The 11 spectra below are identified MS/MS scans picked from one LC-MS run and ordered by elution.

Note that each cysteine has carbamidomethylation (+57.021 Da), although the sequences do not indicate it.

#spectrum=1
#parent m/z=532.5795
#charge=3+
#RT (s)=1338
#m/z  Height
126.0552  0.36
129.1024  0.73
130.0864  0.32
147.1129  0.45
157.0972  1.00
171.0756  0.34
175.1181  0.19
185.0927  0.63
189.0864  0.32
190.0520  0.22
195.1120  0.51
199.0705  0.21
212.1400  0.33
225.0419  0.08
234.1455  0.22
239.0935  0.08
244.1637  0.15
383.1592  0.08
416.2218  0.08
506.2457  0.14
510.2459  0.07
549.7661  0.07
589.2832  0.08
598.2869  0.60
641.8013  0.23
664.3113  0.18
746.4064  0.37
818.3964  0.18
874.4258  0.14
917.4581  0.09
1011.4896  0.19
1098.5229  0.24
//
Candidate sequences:
* ESPSPSGPEDKNHSK | probable
PTMs: none | Calculated mass: 1594.7223 Da | Cleavages seen: 6 of 14 | Organism: Rattus norvegicus
Peak annotations: 129.1024 (y_1-H2O), 130.0864 (y_1-NH3), 147.1129 (y_1), 189.0864 (a_2), 199.0705 (b_2-H2O), 234.1455 (y_2), 383.1592 (b_4-H2O), 506.2457 (y_9++), 549.7661 (y_10++), 589.2832 (y_11-H2O++), 598.2869 (y_11++), 641.8013 (y_12++), 1011.4896 (y_9), 1098.5229 (y_10)

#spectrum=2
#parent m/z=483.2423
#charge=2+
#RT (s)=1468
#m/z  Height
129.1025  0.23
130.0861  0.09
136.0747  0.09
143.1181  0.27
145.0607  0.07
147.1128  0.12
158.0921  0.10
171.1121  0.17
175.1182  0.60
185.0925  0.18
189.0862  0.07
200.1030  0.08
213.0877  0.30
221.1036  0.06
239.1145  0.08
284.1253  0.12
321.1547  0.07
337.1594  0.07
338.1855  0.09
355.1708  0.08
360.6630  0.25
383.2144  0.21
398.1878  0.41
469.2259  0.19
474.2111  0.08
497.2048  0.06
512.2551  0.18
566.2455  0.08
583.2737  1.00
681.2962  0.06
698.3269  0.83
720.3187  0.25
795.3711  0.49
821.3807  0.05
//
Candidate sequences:
* VAPDAEAHR | secure
PTMs: none | Calculated mass: 964.4726 Da | Cleavages seen: 5 of 8 | Organism: Rattus norvegicus
Peak annotations: 143.1181 (a_2), 158.0921 (y_1-NH3), 171.1121 (b_2), 175.1182 (y_1), 185.0925 (internal PD-CO), 213.0877 (internal PD), 284.1253 (internal APD), 383.2144 (y_3), 398.1878 (y_7++), 512.2551 (y_4), 583.2737 (b_6), 681.2962 (y_6-NH3), 698.3269 (y_6), 795.3711 (y_7)

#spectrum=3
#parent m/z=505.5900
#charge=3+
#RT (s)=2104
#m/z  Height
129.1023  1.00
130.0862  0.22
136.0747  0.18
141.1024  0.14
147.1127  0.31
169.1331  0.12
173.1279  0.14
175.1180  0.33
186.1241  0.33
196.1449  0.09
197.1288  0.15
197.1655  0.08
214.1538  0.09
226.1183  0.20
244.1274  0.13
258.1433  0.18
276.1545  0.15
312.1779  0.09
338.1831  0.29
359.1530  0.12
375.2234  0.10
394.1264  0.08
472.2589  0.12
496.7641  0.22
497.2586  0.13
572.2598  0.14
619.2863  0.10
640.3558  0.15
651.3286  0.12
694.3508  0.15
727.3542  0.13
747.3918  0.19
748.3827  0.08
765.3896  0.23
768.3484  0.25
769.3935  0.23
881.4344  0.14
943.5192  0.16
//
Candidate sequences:
* NVDKDPVKEDVEK | probable
PTMs: none | Calculated mass: 1513.7624 Da | Cleavages seen: 7 of 12
Peak annotations: 129.1023 (y_1-H2O), 130.0862 (y_1-NH3), 147.1127 (y_1), 186.1241 (a_2), 258.1433 (y_2-H2O), 276.1545 (y_2), 359.1530 (internal DKD), 375.2234 (y_3), 472.2589 (y_8++), 572.2598 (b_5), 619.2863 (y_5), 651.3286 (y_11++), 747.3918 (y_6), 943.5192 (y_8)

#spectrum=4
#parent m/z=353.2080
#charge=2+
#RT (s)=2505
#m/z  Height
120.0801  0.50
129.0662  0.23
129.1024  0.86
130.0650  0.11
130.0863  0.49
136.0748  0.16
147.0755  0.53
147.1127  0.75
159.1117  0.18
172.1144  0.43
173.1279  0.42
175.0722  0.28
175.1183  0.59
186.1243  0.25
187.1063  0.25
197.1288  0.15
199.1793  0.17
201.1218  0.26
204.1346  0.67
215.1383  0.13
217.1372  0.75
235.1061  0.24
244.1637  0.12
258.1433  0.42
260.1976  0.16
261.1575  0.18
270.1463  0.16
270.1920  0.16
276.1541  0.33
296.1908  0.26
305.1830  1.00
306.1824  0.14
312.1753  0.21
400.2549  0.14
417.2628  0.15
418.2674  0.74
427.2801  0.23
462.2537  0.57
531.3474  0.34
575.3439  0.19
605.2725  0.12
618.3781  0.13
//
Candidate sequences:
* SSILTGK | secure
PTMs: none | Calculated mass: 704.4069 Da | Cleavages seen: 6 of 6 | Organism: Rattus norvegicus
Peak annotations: 129.1024 (y_1-H2O), 130.0863 (y_1-NH3), 147.0755 (a_2), 147.1127 (y_1), 175.0722 (b_2), 186.1243 (y_2-H2O), 187.1063 (y_2-NH3), 197.1288 (internal LT-H2O), 201.1218 (y_4-NH3++), 204.1346 (y_2), 215.1383 (internal LT), 270.1463 (b_3-H2O), 305.1830 (y_3), 400.2549 (y_4-H2O), 418.2674 (y_4), 531.3474 (y_5), 618.3781 (y_6)

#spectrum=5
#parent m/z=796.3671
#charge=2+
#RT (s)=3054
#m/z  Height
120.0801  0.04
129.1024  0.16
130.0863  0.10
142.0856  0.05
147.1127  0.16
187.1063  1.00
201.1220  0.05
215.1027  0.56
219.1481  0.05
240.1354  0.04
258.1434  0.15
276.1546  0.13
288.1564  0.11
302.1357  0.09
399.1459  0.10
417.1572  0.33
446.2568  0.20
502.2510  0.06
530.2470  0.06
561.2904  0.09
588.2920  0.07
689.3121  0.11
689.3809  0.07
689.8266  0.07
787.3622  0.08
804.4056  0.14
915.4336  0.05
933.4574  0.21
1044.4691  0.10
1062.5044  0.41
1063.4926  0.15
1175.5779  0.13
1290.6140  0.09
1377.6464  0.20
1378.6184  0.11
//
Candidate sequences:
* DVSDIEEDKDGIEK | secure
PTMs: none | Calculated mass: 1590.7261 Da | Cleavages seen: 11 of 13 | Organism: Rattus norvegicus
Peak annotations: 129.1024 (y_1-H2O), 130.0863 (y_1-NH3), 147.1127 (y_1), 187.1063 (a_2), 215.1027 (b_2), 258.1434 (y_2-H2O), 276.1546 (y_2), 302.1357 (b_3), 399.1459 (b_4-H2O), 417.1572 (b_4), 446.2568 (y_4), 502.2510 (a_5), 530.2470 (b_5), 561.2904 (y_5), 588.2920 (y_10++), 689.3121 (y_12++), 689.3809 (y_6), 787.3622 (parent-H2O++), 804.4056 (y_7), 915.4336 (y_8-H2O), 933.4574 (y_8), 1044.4691 (y_9-H2O), 1062.5044 (y_9), 1175.5779 (y_10), 1290.6140 (y_11), 1377.6464 (y_12)

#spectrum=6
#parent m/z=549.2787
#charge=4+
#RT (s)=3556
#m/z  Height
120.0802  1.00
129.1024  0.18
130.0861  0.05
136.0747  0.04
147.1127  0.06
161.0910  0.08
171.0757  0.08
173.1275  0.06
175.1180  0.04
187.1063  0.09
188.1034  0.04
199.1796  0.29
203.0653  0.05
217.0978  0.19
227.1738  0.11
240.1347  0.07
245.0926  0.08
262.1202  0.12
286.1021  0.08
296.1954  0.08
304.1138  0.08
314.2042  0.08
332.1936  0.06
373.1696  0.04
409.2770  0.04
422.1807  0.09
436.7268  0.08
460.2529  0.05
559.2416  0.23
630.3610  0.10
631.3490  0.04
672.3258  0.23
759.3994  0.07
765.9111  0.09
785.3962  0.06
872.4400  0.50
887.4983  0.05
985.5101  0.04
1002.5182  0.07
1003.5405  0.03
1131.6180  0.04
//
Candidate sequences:
* FNTSDVSAIEKDKEGIQNAK | probable
PTMs: none | Calculated mass: 2193.0913 Da | Cleavages seen: 9 of 19 | Organism: Rattus norvegicus
Peak annotations: 120.0802 (imm F), 129.1024 (y_1-H2O), 130.0861 (y_1-NH3), 147.1127 (y_1), 245.0926 (b_2-NH3), 262.1202 (b_2), 286.1021 (internal TSD-H2O), 304.1138 (internal TSD), 332.1936 (y_3), 373.1696 (internal EKD), 460.2529 (y_4), 630.3610 (y_6), 759.3994 (y_7), 765.9111 (y_14++), 887.4983 (y_8), 985.5101 (y_9-NH3), 1002.5182 (y_9)
Probable second peptide in the scan: LISIIHSCR [z=2] - 175.1180 (y_1), 227.1738 (b_2), 422.1807 (y_3), 559.2416 (y_4), 672.3258 (y_5), 872.4400 (y_7)

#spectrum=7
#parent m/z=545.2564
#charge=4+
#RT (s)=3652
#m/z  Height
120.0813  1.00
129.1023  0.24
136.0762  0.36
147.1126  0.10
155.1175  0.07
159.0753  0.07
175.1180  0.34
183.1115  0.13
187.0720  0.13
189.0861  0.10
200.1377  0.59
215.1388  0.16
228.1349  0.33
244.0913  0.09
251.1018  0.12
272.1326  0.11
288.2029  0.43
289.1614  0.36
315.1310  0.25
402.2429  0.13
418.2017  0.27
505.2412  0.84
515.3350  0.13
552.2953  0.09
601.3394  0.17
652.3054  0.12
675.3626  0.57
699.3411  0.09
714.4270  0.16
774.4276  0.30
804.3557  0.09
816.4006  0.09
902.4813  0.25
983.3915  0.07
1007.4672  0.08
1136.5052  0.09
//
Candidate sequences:
* NIYPKDEVHVSDEFSENR | probable
PTMs: none | Calculated mass: 2177.0025 Da | Cleavages seen: 8 of 17 | Organism: Rattus norvegicus
Peak annotations: 120.0813 (imm F), 136.0762 (imm Y), 175.1180 (y_1), 200.1377 (a_2), 228.1349 (b_2), 244.0913 (internal EN), 272.1326 (y_2-NH3), 289.1614 (y_2), 418.2017 (y_3), 505.2412 (y_4), 652.3054 (y_5), 699.3411 (b_12++), 983.3915 (y_8)

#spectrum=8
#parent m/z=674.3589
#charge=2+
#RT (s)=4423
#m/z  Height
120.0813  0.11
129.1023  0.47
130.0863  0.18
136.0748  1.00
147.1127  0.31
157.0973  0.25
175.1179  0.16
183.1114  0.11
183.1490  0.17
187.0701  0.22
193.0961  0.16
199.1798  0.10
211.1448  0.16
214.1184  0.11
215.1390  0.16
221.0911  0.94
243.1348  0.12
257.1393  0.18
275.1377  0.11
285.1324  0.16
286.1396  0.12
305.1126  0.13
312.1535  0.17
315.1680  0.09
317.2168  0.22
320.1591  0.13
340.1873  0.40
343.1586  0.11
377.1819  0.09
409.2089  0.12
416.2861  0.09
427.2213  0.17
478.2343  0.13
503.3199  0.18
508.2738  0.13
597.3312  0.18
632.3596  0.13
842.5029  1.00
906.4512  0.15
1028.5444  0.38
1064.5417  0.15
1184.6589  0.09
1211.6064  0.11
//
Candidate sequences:
* YGVGEPLESVAVK | secure
PTMs: none | Calculated mass: 1346.7082 Da | Cleavages seen: 10 of 12 | Organism: Rattus norvegicus
Peak annotations: 129.1023 (y_1-H2O), 130.0863 (y_1-NH3), 136.0748 (imm Y), 147.1127 (y_1), 157.0973 (internal GV), 183.1490 (internal PL-CO), 187.0701 (internal GE), 193.0961 (a_2), 211.1448 (internal PL), 214.1184 (internal GVG), 215.1390 (internal LE-CO), 221.0911 (b_2), 243.1348 (internal LE), 286.1396 (internal VGE), 317.2168 (y_3), 320.1591 (b_3), 340.1873 (internal EPL), 343.1586 (internal GVGE), 377.1819 (b_4), 416.2861 (y_4), 427.2213 (internal PLES), 503.3199 (y_5), 632.3596 (y_6), 842.5029 (y_8), 1028.5444 (y_10), 1184.6589 (y_12)

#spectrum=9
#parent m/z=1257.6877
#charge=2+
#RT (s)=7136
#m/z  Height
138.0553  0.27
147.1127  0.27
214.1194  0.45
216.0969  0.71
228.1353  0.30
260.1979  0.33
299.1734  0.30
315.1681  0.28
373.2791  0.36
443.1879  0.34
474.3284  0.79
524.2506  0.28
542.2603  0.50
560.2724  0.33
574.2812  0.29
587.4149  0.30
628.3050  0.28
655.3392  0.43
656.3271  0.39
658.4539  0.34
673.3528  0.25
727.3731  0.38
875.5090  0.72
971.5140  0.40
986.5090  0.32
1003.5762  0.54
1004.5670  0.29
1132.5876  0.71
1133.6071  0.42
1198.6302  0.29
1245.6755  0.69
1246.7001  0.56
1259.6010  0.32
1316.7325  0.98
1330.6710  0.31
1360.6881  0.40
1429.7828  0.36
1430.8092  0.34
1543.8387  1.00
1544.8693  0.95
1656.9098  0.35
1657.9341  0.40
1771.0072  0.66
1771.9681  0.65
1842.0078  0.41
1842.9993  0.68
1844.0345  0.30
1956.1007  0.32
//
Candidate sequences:
* VNTSSALANINLALEQGCALTLLK | probable
PTMs: only the fixed ones | Calculated mass: 2513.3523 Da | Cleavages seen: 19 of 23 | Organism: Rattus norvegicus
Peak annotations: 147.1127 (y_1), 214.1194 (b_2), 216.0969 (internal NT), 228.1353 (internal NI), 260.1979 (y_2), 299.1734 (internal LAN), 315.1681 (b_3), 373.2791 (y_3), 474.3284 (y_4), 542.2603 (b_6-H2O), 560.2724 (b_6), 587.4149 (y_5), 655.3392 (b_7-H2O), 656.3271 (b_7-NH3), 658.4539 (y_6), 673.3528 (b_7), 727.3731 (b_8-NH3), 875.5090 (y_8), 971.5140 (b_10), 1003.5762 (y_9), 1004.5670 (y_19-H2O++), 1132.5876 (y_10), 1198.6302 (b_12), 1245.6755 (y_11), 1316.7325 (y_12), 1429.7828 (y_13), 1543.8387 (y_14), 1656.9098 (y_15), 1771.0072 (y_16), 1842.0078 (y_17), 1842.9993 (y_17 isotope)

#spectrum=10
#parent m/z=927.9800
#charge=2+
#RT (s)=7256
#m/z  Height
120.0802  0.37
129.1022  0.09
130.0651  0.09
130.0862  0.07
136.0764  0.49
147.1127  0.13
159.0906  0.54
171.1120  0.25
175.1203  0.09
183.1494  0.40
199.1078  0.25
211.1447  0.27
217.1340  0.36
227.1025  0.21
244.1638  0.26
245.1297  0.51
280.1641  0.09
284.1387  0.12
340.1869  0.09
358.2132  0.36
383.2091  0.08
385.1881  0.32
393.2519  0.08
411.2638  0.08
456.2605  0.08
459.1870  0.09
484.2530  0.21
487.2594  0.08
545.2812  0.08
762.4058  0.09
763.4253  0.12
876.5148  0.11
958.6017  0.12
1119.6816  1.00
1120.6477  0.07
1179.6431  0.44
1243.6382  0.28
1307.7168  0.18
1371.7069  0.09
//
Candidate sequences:
* TPWVQPLLM(+15.99)DLSPWR | probable
PTMs: oxidation on M9 | Calculated mass: 1853.9498 Da | Cleavages seen: 6 of 14 | Organism: Rattus norvegicus
Peak annotations: 159.0906 (imm W), 171.1120 (a_2), 175.1203 (y_1), 199.1078 (b_2), 383.2091 (internal PWV), 385.1881 (b_3), 456.2605 (a_4), 484.2530 (b_4), 545.2812 (y_4), 1179.6431 (y_10-CH4SO), 1243.6382 (y_10), 1307.7168 (y_11-CH4SO), 1371.7069 (y_11)

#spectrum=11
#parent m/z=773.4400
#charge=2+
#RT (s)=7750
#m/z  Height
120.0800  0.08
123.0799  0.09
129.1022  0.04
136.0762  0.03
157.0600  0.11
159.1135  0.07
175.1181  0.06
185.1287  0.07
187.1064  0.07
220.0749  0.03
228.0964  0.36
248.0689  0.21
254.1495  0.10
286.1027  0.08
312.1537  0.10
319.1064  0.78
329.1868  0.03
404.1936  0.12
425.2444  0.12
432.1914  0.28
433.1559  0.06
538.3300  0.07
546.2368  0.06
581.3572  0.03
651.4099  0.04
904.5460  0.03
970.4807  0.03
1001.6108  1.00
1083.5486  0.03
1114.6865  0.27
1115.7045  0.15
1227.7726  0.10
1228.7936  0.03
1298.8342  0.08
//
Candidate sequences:
* SCAILPTVLVAVFR | probable
PTMs: only the fixed ones | Calculated mass: 1544.8749 Da | Cleavages seen: 6 of 13 | Organism: Rattus norvegicus
Peak annotations: 120.0800 (imm F), 175.1181 (y_1), 185.1287 (internal AI), 220.0749 (a_2), 248.0689 (b_2), 319.1064 (b_3), 404.1936 (a_4), 432.1914 (b_4), 904.5460 (y_8), 1001.6108 (y_9), 1114.6865 (y_10), 1227.7726 (y_11), 1298.8342 (y_12)

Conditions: Origin (species): Rattus norvegicus. The study asks how sympathetic neurons affect cardiomyocyte network dynamics and conduction, using neonatal rat cardiomyocyte monocultures and sympathetic stellate neuron–cardiomyocyte co-cultures. Label-free proteomics compared co-cultures with myocyte monocultures. Only the co-culture runs are in this set. Protein cleavage by trypsin. Instrument of acquisition: Q Exactive.